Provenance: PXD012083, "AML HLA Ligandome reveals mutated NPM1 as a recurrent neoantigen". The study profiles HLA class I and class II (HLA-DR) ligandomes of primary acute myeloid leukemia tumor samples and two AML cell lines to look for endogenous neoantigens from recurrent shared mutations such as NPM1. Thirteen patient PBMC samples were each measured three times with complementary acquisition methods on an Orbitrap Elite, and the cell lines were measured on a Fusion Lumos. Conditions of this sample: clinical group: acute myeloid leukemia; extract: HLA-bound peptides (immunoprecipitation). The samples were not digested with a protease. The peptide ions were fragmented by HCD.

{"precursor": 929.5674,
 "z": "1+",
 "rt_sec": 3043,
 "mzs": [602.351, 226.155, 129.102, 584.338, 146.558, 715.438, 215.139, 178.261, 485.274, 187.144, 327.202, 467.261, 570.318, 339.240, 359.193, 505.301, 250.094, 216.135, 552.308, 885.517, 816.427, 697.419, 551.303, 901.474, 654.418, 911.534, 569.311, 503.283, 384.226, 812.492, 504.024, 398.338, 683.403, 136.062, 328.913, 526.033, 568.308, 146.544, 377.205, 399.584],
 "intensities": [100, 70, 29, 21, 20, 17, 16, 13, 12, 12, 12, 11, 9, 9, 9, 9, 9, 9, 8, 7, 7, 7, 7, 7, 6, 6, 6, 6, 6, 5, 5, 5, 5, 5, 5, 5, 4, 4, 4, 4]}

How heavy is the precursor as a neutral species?
928.560 Da, from (m/z − 1.00728) × 1.

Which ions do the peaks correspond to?
- y4, 377.205
- y5 +K, 505.301
- y6 +P, 602.351
- y7 +L, 715.438
- b2 +TI, 215.139
- b6, 654.418
- b8 +GT, 812.492
- y4-18, 359.193
- y6-18, 584.338
- a2, 187.144
- PK internal, 226.155
- PKT internal, 327.202
- LPK internal, 339.240
- PKTG internal, 384.226
- PKTGT internal, 485.274

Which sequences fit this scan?
TILPKTGTV (confident, 99%)

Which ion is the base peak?
At m/z 602.351: y6, corresponding to the last 6 residues (PKTGTV), charge 1+.

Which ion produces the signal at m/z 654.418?
m/z 654.418 = b6; the first 6 residues (TILPKT), charge 1+.